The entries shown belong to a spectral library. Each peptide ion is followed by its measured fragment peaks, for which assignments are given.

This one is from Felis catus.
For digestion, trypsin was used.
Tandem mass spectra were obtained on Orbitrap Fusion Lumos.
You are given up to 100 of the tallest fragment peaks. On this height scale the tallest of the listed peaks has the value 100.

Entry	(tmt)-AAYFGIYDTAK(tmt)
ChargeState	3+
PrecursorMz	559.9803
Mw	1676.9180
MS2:
102.055   2,
110.071   3,
119.049   3,
120.077   2,
120.080   20 <F immonium>,
136.075   73 <Y immonium>,
143.117   4,
145.097   2,
164.905   1,
173.150   1,
175.119   3,
175.156   2,
199.071   2 <int DT-H2O>,
207.112   2,
217.082   2 <int DT>,
230.157   3,
230.170   32 <tag ion>,
233.092   3,
248.180   4,
251.102   5 <int YD-CO>,
263.104   2,
273.212   5 <a1+>,
279.097   11 <int YD>,
285.695   3,
287.192   2,
301.207   9 <b1+>,
323.192   5 <y4-H2O++>,
325.689   2,
329.239   4,
330.271   2,
331.254   1,
337.708   2,
341.691   3,
344.249   3 <a2+>,
359.250   2 <y1-NH3+>,
362.135   5 <int YDT-H2O>,
372.244   18 <b2+>,
375.273   2,
376.194   4,
376.276   71 <y1+>,
380.148   2 <int YDT>,
390.238   3,
394.123   2,
396.713   2,
400.275   4,
404.721   2 <y5-H2O++>,
418.232   26,
425.290   2,
447.313   41 <y2+>,
447.348   2,
473.294   2,
473.328   8,
489.275   4,
489.306   14,
489.360   3,
492.303   3,
499.344   4,
504.333   2,
507.313   7 <a3+>,
512.338   1,
517.301   42 <b3-H2O+>,
520.329   5,
522.736   2,
530.349   3 <y3-H2O+>,
532.310   2,
535.308   36 <b3+>,
542.349   3,
548.360   38 <y3+>,
548.408   2,
570.381   6,
604.305   5,
606.345   8,
614.371   25,
624.300   2,
634.373   2,
645.376   14 <y4-H2O+>,
654.384   3 <a4+>,
663.327   3,
663.388   37 <y4+>,
682.376   17 <b4+>,
690.369   2,
694.384   2,
707.780   2,
711.404   3 <a5+>,
719.332   9,
719.425   6,
727.455   12,
739.397   100 <b5+>,
798.490   8,
808.441   8 <y5-H2O+>,
824.487   12 <a6+>,
825.489   14,
826.451   16 <y5+>,
848.471   6,
852.481   28 <b6+>,
853.484   34,
853.573   2,
882.394   9,
953.434   3,
1131.577   4
Assignment confidence: 0.99